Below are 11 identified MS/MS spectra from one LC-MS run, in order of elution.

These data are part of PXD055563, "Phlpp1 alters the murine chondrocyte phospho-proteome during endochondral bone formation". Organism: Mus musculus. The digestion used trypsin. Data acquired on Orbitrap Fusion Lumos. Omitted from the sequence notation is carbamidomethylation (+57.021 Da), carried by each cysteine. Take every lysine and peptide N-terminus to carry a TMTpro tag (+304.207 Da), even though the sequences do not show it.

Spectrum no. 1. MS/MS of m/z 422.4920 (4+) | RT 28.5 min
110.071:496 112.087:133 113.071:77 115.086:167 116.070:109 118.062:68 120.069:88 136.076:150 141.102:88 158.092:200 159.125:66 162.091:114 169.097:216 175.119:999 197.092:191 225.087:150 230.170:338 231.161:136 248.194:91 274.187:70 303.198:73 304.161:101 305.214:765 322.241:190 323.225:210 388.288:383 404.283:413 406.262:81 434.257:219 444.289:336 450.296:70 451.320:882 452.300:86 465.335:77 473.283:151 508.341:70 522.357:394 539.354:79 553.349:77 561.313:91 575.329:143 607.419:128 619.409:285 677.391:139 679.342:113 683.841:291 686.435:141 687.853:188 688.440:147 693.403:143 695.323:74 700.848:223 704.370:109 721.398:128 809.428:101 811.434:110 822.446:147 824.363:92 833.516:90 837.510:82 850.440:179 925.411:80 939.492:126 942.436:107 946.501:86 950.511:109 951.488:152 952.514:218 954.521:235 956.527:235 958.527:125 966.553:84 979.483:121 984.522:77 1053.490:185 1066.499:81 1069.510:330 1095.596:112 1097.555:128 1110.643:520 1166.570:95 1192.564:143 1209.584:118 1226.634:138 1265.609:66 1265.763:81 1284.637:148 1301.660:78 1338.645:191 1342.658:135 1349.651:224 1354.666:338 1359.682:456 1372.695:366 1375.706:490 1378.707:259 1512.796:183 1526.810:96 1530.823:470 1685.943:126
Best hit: RMEEETKR (0.90)
Modifications: only the fixed ones; Cleavages seen: 7 of 7; Protein's organism: Mus musculus
Ion assignments: immonium R-NH3 = 112.087 | y1-NH3 = 158.092 | y1 = 175.119 | b1++ = 231.161 | whole tag = 305.214 | b2-NH3 = 575.329 | y2 = 607.419 | a3 = 693.403 | b3-NH3 = 704.370 | b3 = 721.398 | a4 = 822.446 | y4 = 837.510 | b4 = 850.440 | a5 = 951.488 | y5 = 966.553 | b5 = 979.483 | y6 = 1095.596 | y7 = 1226.634

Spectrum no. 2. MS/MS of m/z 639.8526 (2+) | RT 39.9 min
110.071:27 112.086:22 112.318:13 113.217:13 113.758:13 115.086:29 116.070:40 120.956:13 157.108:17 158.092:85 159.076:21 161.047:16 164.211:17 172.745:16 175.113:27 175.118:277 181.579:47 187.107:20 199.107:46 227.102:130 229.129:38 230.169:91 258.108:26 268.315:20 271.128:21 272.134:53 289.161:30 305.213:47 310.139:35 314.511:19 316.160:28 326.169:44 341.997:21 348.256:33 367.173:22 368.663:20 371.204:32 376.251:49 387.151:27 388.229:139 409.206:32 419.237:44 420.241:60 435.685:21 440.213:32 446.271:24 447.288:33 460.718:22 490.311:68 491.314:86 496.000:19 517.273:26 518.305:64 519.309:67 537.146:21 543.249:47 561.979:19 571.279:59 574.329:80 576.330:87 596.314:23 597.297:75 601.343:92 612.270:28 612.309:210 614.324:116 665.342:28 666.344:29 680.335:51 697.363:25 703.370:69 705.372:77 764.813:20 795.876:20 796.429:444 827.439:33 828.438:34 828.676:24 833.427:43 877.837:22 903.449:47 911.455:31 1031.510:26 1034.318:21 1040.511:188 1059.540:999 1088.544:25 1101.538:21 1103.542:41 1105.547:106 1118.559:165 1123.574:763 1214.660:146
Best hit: AAEEQLSAR (0.90)
Modifications: only the fixed ones; Cleavages seen: 6 of 8; Protein's organism: Mus musculus
Ion assignments: immonium R-NH3 = 112.086 | y1-H2O = 157.108 | y1-NH3 = 158.092 | y1 = 175.118 | y2-NH3 = 229.129 | whole tag = 305.213 | y3-NH3 = 316.160 | a1 = 348.256 | b1 = 376.251 | y4 = 446.271 | b2 = 447.288 | y5 = 574.329 | b3 = 576.330 | y6 = 703.370 | b4 = 705.372 | b5 = 833.427 | y8 = 903.449
Apparently also in the isolation window: DVM[Oxidation]PEVNR (2+), giving y2 = 289.161 | y3 = 388.229 | y4 = 517.273 | b2 = 519.309 | y5 = 614.324 | b3 = 666.344 | b7 = 1105.547

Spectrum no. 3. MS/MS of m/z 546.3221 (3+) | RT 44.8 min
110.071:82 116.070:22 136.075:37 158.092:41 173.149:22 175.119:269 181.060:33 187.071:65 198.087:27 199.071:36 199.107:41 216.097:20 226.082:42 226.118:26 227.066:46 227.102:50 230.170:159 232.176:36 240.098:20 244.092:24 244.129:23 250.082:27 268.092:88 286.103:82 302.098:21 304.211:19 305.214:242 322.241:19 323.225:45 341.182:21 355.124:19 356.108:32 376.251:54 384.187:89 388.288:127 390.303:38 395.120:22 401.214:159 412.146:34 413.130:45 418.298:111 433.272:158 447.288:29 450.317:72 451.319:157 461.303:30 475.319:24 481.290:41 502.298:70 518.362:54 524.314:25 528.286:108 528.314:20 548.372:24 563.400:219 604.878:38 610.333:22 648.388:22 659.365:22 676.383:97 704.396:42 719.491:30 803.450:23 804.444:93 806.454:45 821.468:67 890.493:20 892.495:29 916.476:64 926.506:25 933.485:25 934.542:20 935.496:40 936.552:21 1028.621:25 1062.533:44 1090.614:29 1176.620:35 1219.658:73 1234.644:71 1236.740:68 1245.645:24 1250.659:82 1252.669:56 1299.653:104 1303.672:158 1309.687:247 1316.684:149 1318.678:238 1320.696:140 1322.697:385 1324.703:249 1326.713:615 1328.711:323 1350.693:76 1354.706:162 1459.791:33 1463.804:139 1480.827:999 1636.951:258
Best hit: LEEQKPER (0.90)
Modifications: only the fixed ones; Cleavages seen: 6 of 7; Protein's organism: Mus musculus
Ion assignments: y1-NH3 = 158.092 | y1 = 175.119 | whole tag = 305.214 | y3-NH3 = 384.187 | a1 = 390.303 | y3 = 401.214 | b1 = 418.298 | y5++ = 481.290 | y7++ = 610.333 | a3 = 648.388 | b3 = 676.383 | b4 = 804.444 | y6 = 1090.614 | y7 = 1219.658 | b5 = 1236.740 | p = 1636.951

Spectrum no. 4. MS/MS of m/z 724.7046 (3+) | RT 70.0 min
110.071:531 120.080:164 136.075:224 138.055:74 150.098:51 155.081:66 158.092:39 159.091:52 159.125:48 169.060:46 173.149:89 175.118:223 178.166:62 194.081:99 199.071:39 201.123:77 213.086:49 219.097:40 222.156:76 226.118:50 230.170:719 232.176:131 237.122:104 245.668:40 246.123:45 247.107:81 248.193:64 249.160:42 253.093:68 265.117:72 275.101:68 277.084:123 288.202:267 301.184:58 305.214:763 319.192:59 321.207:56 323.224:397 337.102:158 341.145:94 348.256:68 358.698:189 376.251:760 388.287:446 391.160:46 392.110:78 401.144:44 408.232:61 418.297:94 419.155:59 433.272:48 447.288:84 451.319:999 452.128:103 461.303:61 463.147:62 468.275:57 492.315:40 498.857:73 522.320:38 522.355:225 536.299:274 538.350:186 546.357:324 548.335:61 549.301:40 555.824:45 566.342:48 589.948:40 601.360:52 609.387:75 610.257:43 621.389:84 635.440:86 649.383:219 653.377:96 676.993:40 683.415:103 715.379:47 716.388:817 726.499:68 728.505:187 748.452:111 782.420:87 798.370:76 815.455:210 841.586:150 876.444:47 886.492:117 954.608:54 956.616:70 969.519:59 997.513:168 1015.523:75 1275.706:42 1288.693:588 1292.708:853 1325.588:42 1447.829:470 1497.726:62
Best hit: APQDVAM[Oxidation]EDLEDKS (0.99)
Modifications: oxidation on M7; Cleavages seen: 8 of 13; Protein's organism: Mus musculus
Ion assignments: whole tag = 305.214 | a1 = 348.256 | b1 = 376.251 | y2 = 538.350 | b3 = 601.360 | y3 = 653.377 | b4 = 716.388 | y4 = 782.420 | b5 = 815.455 | b6 = 886.492 | b7-H2O = 1015.523

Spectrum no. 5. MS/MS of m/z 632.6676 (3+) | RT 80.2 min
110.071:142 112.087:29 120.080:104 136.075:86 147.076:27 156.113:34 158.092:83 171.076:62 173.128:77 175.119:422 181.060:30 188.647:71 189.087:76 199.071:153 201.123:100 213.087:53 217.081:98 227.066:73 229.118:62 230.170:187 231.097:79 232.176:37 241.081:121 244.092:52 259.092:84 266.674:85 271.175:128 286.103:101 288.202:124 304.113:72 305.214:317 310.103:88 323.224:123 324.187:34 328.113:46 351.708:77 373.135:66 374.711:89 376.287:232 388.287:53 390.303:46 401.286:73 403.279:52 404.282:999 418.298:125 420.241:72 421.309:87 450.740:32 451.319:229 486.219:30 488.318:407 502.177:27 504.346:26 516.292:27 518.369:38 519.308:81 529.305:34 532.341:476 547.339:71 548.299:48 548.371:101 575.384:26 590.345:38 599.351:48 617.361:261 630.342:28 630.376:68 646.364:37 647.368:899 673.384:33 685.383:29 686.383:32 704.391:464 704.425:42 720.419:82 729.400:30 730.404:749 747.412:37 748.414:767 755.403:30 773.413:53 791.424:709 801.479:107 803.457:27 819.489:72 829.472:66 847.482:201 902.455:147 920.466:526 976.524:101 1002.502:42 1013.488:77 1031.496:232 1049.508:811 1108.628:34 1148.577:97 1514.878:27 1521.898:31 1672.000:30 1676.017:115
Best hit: VQDTVEESSESILR (0.99)
Modifications: only the fixed ones; Cleavages seen: 13 of 13; Protein's organism: Mus musculus
Ion assignments: immonium R-NH3 = 112.087 | y1-NH3 = 158.092 | internal-TV-CO = 173.128 | y1 = 175.119 | internal-DT-CO = 189.087 | internal-DT-H2O = 199.071 | internal-TV = 201.123 | internal-DT = 217.081 | internal-VE = 229.118 | internal-EE-CO = 231.097 | internal-EE-H2O = 241.081 | internal-QD = 244.092 | internal-EE = 259.092 | y2-NH3 = 271.175 | internal-ESS-H2O = 286.103 | y2 = 288.202 | internal-ESS = 304.113 | whole tag = 305.214 | a1 = 376.287 | y3 = 401.286 | b1 = 404.282 | y4 = 488.318 | a2 = 504.346 | b2 = 532.341 | y5-H2O = 599.351 | y5 = 617.361 | b3-NH3 = 630.342 | b3 = 647.368 | y6-H2O = 686.383 | y6 = 704.391 | a4 = 720.419 | b4-H2O = 730.404 | b4 = 748.414 | y7-H2O = 773.413 | y7 = 791.424 | a5 = 819.489 | b5-H2O = 829.472 | b5 = 847.482 | y8-H2O = 902.455 | y8 = 920.466 | b6 = 976.524 | y9-H2O = 1031.496 | y9 = 1049.508 | y10 = 1148.577

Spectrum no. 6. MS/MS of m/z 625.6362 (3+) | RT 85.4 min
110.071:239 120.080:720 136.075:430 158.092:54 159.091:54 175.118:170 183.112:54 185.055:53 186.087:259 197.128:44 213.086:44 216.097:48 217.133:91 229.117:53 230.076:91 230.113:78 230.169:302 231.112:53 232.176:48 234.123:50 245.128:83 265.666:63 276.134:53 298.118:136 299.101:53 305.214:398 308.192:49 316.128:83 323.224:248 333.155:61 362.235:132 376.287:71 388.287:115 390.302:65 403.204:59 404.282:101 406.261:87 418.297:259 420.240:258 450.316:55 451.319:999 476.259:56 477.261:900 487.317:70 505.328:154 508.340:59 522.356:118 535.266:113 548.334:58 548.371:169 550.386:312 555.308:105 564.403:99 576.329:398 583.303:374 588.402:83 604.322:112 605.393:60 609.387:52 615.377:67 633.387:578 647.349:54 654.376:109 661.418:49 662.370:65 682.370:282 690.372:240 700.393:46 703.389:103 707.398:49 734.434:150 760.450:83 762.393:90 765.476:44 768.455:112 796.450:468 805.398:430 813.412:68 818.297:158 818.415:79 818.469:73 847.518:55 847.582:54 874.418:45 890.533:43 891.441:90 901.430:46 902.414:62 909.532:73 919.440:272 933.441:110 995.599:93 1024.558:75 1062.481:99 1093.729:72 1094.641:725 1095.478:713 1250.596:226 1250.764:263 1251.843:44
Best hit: DYVMEDDVNMAIR (0.90)
Modifications: only the fixed ones; Cleavages seen: 9 of 12; Protein's organism: Mus musculus
Ion assignments: immonium Y = 136.075 | y1-NH3 = 158.092 | y1 = 175.118 | whole tag = 305.214 | b1 = 420.240 | a2 = 555.308 | b2 = 583.303 | y5 = 604.322 | a3 = 654.376 | b3 = 682.370 | y6 = 703.389 | b4 = 813.412 | y7 = 818.415 | y8 = 933.441 | y9 = 1062.481

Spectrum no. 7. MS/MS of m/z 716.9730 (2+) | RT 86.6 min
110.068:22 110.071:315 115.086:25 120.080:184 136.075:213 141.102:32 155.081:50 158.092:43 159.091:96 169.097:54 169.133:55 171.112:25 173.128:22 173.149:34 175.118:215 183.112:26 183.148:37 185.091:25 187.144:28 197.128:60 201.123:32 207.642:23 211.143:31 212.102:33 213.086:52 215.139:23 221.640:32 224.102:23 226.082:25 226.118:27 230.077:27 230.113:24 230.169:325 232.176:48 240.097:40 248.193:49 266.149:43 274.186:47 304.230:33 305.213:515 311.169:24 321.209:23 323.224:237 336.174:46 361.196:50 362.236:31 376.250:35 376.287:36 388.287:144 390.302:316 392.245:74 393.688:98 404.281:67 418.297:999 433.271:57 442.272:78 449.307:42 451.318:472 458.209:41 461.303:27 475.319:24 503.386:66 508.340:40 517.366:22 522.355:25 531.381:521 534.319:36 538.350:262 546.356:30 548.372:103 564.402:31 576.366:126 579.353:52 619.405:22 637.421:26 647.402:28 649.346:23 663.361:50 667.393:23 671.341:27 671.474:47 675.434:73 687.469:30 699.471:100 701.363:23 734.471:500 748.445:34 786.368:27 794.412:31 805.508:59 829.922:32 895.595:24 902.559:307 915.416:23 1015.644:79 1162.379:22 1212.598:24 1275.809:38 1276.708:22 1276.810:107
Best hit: LLPAPVSK (0.99)
Modifications: only the fixed ones; Cleavages seen: 7 of 7; Protein's organism: Mus musculus
Ion assignments: internal-PA-CO = 141.102 | internal-PA = 169.097 | internal-PV-CO = 169.133 | internal-LP-CO = 183.148 | internal-PV = 197.128 | internal-LP = 211.143 | internal-PAP = 266.149 | whole tag = 305.213 | a1 = 390.302 | b1 = 418.297 | y1 = 451.318 | a2 = 503.386 | b2 = 531.381 | y2 = 538.350 | y3-H2O = 619.405 | y3 = 637.421 | a4 = 671.474 | b4 = 699.471 | y4 = 734.471 | y5 = 805.508 | b6 = 895.595 | y6 = 902.559 | y7 = 1015.644

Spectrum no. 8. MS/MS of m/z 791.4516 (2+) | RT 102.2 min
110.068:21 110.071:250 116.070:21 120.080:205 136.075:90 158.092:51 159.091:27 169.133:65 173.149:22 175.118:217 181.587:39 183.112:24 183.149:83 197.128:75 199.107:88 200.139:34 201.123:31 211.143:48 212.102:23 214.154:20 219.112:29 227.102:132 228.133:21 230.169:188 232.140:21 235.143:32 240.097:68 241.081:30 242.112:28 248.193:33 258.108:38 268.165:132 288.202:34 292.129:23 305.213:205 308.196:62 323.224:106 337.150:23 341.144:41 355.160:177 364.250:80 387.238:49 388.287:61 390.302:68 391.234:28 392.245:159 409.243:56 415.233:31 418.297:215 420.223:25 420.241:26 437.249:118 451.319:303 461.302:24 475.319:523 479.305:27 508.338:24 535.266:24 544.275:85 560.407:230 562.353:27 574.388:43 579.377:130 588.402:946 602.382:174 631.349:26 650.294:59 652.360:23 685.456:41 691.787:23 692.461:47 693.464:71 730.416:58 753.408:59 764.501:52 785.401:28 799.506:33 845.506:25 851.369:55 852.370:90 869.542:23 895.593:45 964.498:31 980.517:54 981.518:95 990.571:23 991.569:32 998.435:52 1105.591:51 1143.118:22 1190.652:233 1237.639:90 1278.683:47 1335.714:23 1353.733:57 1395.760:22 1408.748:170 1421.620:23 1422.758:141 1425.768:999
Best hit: SPLPVAFEYVR (0.95)
Modifications: only the fixed ones; Cleavages seen: 5 of 10
Ion assignments: immonium F = 120.080 | immonium Y = 136.075 | y1-NH3 = 158.092 | y1 = 175.118 | whole tag = 305.213 | a1 = 364.250 | b1 = 392.245 | y3-NH3 = 420.223 | y3 = 437.249 | a2 = 461.302 | a3 = 574.388 | b3 = 602.382 | b6 = 869.542 | y8 = 980.517 | y10 = 1190.652
Apparently also in the isolation window: LGLPPLTPEQQEALQK (3+), giving y1 = 451.319 | b2 = 475.319 | y2 = 579.377 | b3 = 588.402 | b4 = 685.456 | y3 = 692.461 | b6 = 895.593

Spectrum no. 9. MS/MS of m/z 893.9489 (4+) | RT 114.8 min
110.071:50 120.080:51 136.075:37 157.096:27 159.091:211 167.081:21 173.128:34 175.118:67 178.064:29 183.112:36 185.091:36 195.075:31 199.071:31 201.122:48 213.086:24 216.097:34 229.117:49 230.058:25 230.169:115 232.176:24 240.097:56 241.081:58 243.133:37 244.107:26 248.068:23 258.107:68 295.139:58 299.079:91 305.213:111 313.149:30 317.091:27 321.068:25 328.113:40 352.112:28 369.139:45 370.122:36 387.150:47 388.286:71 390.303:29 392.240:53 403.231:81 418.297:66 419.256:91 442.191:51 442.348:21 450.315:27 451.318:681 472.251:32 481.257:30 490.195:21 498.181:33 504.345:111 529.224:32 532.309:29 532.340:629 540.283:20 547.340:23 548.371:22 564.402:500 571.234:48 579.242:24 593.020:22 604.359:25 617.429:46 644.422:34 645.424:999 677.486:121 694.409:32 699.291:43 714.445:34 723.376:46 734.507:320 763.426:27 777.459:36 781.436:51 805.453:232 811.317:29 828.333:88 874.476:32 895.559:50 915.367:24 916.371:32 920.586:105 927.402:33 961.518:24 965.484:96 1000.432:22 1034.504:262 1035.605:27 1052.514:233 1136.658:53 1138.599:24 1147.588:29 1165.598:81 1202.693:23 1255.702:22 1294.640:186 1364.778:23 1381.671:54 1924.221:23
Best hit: GGLICCSIESPSQEEQEVETDWGLLK (0.99)
Modifications: only the fixed ones; Cleavages seen: 17 of 25; Protein's organism: Mus musculus
Ion assignments: internal-SP-CO = 157.096 | immonium W = 159.091 | internal-SP-H2O = 167.081 | internal-SI-CO = 173.128 | internal-SI-H2O = 183.112 | internal-SP = 185.091 | internal-SI = 201.122 | internal-SQ = 216.097 | internal-EV = 229.117 | internal-CS-H2O = 230.058 | internal-QE-H2O = 240.097 | internal-IE = 243.133 | internal-WG = 244.107 | internal-CS = 248.068 | internal-QE = 258.107 | internal-PSQ-H2O = 295.139 | whole tag = 305.213 | internal-PSQ = 313.149 | internal-CC = 321.068 | internal-QEE-H2O = 369.139 | internal-QEE = 387.150 | b2 = 419.256 | internal-PSQE = 442.191 | y1 = 451.318 | internal-CSIE = 490.195 | a3 = 504.345 | b3 = 532.340 | y2 = 564.402 | internal-PSQEE = 571.234 | a4 = 617.429 | b4 = 645.424 | y3 = 677.486 | internal-PSQEEQ = 699.291 | y4 = 734.507 | a5 = 777.459 | b5 = 805.453 | y5 = 920.586 | b6 = 965.484 | b7-H2O = 1034.504 | y6 = 1035.605 | b7 = 1052.514 | y7 = 1136.658 | b8-H2O = 1147.588 | b8 = 1165.598 | b9 = 1294.640 | y9 = 1364.778 | b10 = 1381.671

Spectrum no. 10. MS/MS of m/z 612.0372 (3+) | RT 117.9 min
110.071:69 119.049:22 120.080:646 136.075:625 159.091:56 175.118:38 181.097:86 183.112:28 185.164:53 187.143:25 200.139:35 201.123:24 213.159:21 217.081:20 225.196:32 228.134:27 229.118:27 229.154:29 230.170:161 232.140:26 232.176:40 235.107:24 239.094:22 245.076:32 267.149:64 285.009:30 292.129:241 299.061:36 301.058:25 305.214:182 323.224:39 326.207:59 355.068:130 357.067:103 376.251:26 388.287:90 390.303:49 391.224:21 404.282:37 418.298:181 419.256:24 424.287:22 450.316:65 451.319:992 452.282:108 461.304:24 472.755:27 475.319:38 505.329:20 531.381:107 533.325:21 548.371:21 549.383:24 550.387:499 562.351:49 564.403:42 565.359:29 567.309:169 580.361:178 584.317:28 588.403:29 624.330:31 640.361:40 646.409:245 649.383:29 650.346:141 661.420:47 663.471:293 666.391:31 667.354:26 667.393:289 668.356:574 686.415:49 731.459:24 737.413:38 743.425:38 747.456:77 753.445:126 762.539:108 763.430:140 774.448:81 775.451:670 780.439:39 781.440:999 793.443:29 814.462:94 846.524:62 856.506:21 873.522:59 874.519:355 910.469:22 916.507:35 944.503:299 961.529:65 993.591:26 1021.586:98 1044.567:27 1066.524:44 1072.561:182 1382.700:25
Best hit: FDTIYQVLVK (0.99)
Modifications: only the fixed ones; Cleavages seen: 9 of 9; Protein's organism: Mus musculus
Ion assignments: immonium F = 120.080 | immonium Y = 136.075 | internal-VL-CO = 185.164 | internal-QV-CO = 200.139 | internal-VL = 213.159 | internal-DT = 217.081 | internal-QV = 228.134 | internal-YQ = 292.129 | whole tag = 305.214 | a1 = 424.287 | y1 = 451.319 | b1 = 452.282 | y2 = 550.387 | b2 = 567.309 | a3 = 640.361 | b3-H2O = 650.346 | y3 = 663.471 | b3 = 668.356 | a4 = 753.445 | y4 = 762.539 | b4-H2O = 763.430 | b4 = 781.440 | a5 = 916.507 | b5 = 944.503 | a6 = 1044.567 | b6 = 1072.561
Apparently also in the isolation window: LLDEVFFSEK (3+), giving b2 = 531.381 | y2 = 580.361 | b3 = 646.409 | y3 = 667.393 | b4 = 775.451 | y4 = 814.462 | b5 = 874.519 | y5 = 961.529 | b6 = 1021.586

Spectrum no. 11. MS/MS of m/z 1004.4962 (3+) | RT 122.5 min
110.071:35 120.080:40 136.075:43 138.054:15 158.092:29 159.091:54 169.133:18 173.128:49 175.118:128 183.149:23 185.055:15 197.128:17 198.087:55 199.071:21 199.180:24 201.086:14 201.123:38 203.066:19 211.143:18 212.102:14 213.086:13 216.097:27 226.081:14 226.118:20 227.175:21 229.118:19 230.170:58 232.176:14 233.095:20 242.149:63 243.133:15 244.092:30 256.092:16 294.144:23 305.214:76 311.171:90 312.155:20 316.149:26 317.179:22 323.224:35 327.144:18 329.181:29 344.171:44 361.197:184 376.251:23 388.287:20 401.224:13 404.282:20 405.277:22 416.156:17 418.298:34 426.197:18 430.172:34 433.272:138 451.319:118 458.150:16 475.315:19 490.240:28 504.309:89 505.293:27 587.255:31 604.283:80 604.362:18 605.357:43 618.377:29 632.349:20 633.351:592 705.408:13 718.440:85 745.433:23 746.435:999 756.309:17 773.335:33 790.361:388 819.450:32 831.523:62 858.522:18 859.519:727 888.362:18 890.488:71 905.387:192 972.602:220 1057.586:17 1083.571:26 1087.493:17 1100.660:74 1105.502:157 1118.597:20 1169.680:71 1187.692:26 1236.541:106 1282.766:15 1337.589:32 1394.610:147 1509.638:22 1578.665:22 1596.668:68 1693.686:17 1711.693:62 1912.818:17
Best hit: QAELILQSIDSDGTMTVDWNEWR (0.99)
Modifications: only the fixed ones; Cleavages seen: 21 of 22; Protein's organism: Mus musculus
Ion assignments: y1-NH3 = 158.092 | immonium W = 159.091 | internal-SI-CO = 173.128 | y1 = 175.118 | internal-DS-H2O = 185.055 | internal-QS-H2O = 198.087 | internal-LI-CO = 199.180 | internal-AE = 201.086 | internal-SI = 201.123 | internal-DS = 203.066 | internal-QS = 216.097 | internal-NE-H2O = 226.081 | internal-LI = 227.175 | internal-ID = 229.118 | internal-TM = 233.095 | internal-LQ = 242.149 | internal-EL = 243.133 | internal-NE = 244.092 | whole tag = 305.214 | internal-LQS-H2O = 311.171 | internal-SID = 316.149 | internal-LQS = 329.181 | y2-NH3 = 344.171 | y2 = 361.197 | a1 = 405.277 | internal-DWN = 416.156 | internal-WNE = 430.172 | b1 = 433.272 | y3 = 490.240 | b2 = 504.309 | y4-NH3 = 587.255 | y4 = 604.283 | a3 = 605.357 | b3 = 633.351 | a4 = 718.440 | b4 = 746.435 | y5-NH3 = 773.335 | y5 = 790.361 | a5 = 831.523 | b5 = 859.519 | y6-NH3 = 888.362 | y6 = 905.387 | b6 = 972.602 | y8-H2O = 1087.493 | b7 = 1100.660 | y8 = 1105.502 | b8-H2O = 1169.680 | b8 = 1187.692 | y9 = 1236.541 | b9-H2O = 1282.766 | y10 = 1337.589 | y11 = 1394.610 | y12 = 1509.638 | y13-H2O = 1578.665 | y13 = 1596.668 | y14-H2O = 1693.686 | y14 = 1711.693